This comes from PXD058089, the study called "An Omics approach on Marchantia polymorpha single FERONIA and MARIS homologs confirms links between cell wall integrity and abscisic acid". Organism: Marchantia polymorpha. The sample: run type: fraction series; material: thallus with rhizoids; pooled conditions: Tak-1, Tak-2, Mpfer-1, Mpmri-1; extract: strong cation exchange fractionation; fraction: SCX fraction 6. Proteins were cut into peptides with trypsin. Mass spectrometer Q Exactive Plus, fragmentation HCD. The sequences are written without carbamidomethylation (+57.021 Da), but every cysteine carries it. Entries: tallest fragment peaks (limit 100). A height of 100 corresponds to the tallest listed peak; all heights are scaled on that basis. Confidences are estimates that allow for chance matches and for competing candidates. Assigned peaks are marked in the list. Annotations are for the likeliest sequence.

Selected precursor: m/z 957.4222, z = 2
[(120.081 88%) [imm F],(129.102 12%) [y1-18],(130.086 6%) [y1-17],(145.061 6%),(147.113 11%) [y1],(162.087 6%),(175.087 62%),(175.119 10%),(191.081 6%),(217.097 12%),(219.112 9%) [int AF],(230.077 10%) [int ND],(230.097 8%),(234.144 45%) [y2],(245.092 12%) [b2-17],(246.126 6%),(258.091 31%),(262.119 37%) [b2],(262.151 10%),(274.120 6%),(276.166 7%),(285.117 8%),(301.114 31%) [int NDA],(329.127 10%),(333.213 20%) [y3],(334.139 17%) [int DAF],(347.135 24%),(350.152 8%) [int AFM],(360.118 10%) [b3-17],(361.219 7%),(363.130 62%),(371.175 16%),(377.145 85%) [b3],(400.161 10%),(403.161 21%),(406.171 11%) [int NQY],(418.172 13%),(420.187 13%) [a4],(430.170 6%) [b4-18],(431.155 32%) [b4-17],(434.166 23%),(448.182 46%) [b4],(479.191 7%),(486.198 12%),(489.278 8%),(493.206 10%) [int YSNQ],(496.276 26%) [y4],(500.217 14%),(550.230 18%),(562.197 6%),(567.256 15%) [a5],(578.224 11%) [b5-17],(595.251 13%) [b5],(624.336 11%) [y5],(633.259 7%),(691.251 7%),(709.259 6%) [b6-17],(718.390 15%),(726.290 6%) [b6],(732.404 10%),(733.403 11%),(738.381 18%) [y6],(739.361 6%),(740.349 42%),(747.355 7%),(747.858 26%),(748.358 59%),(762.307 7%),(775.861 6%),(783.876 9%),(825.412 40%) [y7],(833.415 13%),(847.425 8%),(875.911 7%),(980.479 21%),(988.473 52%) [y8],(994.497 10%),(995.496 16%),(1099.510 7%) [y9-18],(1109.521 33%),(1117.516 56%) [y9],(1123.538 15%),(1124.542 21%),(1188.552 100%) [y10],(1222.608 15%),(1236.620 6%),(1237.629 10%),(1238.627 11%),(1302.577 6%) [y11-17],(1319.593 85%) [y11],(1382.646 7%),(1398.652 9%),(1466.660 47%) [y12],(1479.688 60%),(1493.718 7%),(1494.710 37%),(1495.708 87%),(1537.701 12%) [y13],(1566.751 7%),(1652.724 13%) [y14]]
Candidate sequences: {"FNDAFMAEYSNQYVSK": "confident, 99%"}
Modified residues: none
Molecular formula: C86H120N20O28S
Cleavages seen: 14 of 15
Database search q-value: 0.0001